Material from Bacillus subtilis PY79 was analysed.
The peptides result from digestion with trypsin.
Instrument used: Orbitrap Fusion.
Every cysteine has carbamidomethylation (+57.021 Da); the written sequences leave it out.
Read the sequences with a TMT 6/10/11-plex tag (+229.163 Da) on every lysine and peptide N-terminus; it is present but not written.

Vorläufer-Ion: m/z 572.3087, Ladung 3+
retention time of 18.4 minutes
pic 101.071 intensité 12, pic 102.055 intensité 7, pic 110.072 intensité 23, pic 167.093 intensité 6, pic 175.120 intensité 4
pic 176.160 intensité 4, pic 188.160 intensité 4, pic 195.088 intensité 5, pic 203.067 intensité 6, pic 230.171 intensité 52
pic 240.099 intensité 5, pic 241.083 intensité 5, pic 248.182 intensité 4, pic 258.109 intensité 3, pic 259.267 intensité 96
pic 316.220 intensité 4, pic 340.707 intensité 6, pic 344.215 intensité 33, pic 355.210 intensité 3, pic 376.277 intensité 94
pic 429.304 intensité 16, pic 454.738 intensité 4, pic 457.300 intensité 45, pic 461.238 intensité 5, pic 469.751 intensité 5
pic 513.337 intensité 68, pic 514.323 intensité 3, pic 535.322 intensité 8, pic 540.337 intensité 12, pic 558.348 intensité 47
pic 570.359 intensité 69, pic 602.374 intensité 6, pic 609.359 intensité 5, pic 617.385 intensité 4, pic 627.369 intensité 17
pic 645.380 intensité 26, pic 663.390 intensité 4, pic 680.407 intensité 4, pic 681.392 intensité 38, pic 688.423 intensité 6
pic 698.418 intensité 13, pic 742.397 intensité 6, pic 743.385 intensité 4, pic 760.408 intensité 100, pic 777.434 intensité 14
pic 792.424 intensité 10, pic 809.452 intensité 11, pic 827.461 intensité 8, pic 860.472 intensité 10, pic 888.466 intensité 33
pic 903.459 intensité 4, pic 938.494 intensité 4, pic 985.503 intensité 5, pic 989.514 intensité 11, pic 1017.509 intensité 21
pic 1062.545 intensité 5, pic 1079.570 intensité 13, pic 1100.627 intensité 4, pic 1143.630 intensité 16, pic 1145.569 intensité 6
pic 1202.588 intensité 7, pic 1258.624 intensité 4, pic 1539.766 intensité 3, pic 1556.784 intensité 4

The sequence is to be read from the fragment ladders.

Precursor m/z = 572.3087, charge = 3+, neutral mass = 1713.904 Da.

y series, read from the C-terminus, beginning at water plus a proton (19.018):
y1 376.277: +357.259 = K(+229.16)
y2 513.337: +137.060 = H
y3 570.359: +57.022 = G
y4 698.418: +128.059 = Q
y5 827.461: +129.043 = E
y ion 1258.624: +431.163 = a gap of unknown composition
Between the last y ion and the whole peptide (MH+): 456.29 = a gap that may be A + R, or L/I + N, or Q + V, after taking off the terminal +229.16 (this step gives no order)

From the N-terminus, the b series, with one proton (1.007) as its origin:
b1 344.215: +343.208 = N with the terminal +229.16
b2 457.300: +113.085 = L/I
b3 558.348: +101.048 = T
b4 645.380: +87.032 = S
b5 760.408: +115.028 = D
b6 888.466: +128.058 = Q
b7 1017.509: +129.043 = E
b8 1145.569: +128.060 = Q
b9 1202.588: +57.019 = G
Step from the last b ion to MH+ less water: 494.31 = a gap that may be H + K(+229.16) (this step gives no order)

Peptide matched to the spectrum: NITSDQEQGHK, computed mass 1713.905 Da. The mass differences alone cannot distinguish L from I.

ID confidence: high, 99%
Marked peaks: 760.408 [b5] | 376.277 [y1] | 570.359 [y3] | 513.337 [y2] | 230.171 [whole tag] | 558.348 [b3] | 457.300 [b2] | 681.392 [y4-NH3] | 888.466 [b6] | 344.215 [b1] | 645.380 [b4] | 110.072 [Imm-H] | 1017.509 [b7] | 627.369 [b4-H2O] | 429.304 [a2] | 698.418 [y4] | 540.337 [b3-H2O] | 101.071 [Imm-Q] | 989.514 [a7] | 809.452 [y5-H2O] | 860.472 [a6] | 827.461 [y5] | 1202.588 [b9] | 102.055 [Imm-E] | 742.397 [b5-H2O] | 1145.569 [b8] | 203.067 [internal SD] | 167.093 [internal GH-CO] | 469.751 [y6-NH3++] | 240.099 [internal QE-H2O] | 195.088 [internal GH] | 1258.624 [y9] | 316.220 [a1] | 617.385 [a4] | 743.385 [b5-NH3] | 680.407 [y4-H2O] | 938.494 [y6-NH3] | 258.109 [internal QE]